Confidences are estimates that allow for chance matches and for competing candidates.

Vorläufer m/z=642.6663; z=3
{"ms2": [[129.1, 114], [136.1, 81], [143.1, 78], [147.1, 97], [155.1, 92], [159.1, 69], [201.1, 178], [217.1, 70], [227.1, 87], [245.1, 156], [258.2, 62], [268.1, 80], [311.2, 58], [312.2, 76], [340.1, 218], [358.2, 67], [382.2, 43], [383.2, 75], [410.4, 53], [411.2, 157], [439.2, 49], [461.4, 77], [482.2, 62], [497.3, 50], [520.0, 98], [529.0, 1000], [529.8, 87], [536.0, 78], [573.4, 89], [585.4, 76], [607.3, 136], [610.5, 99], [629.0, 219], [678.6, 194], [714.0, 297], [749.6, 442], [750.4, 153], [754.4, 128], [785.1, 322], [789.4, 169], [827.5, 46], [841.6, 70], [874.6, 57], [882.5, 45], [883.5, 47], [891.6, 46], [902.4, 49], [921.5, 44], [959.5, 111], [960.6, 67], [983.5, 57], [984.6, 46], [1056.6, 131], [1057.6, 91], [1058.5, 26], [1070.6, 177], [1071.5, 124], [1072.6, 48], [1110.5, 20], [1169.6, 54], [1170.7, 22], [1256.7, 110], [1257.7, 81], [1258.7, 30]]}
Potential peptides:
1. EDLAAAVSVSTKFPAYEK 0.99
Modified residues: none; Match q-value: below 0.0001; Source protein: Tight junction protein 2 (Tjp2, Q9Z0U1); Organism: Mus musculus; Measured neutral mass: 1924.977 Da; Residues whose order the peaks leave open: E1-D2, P14-A15, Y16-E17
Annotated peaks: {"y1-H2O": 129.1, "Y immonium": 136.1, "y1": 147.1, "a2": 217.1, "b2-H2O": 227.1, "b2": 245.1, "y2-H2O": 258.2, "b3-H2O": 340.1, "b3": 358.2, "b4-H2O": 411.2, "y3": 439.2, "b5-H2O": 482.2, "y9++": 536.0, "y10++": 585.4, "y5": 607.3, "y11++": 629.0, "y12++": 678.6, "y13++": 714.0, "y14++": 749.6, "y6": 754.4, "y15++": 785.1, "y16++": 841.6, "y7": 882.5, "y8": 983.5, "y9": 1070.6, "y9 isotope": 1071.5, "y10": 1169.6, "y10 isotope": 1170.7, "y11": 1256.7, "y11 isotope": 1257.7}

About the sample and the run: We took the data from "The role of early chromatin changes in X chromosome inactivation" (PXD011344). The sample was sourced from Mus musculus. Sample conditions: strain: TX1072 female embryonic stem cell line or derived clone; material: embryonic stem cell nuclear extract; extract: anti-FLAG immunoprecipitation, on-bead digest. The digest was prepared with trypsin. Acquisition: HCD on Orbitrap Fusion. MS2 resolution: low (0.5 m/z tolerance).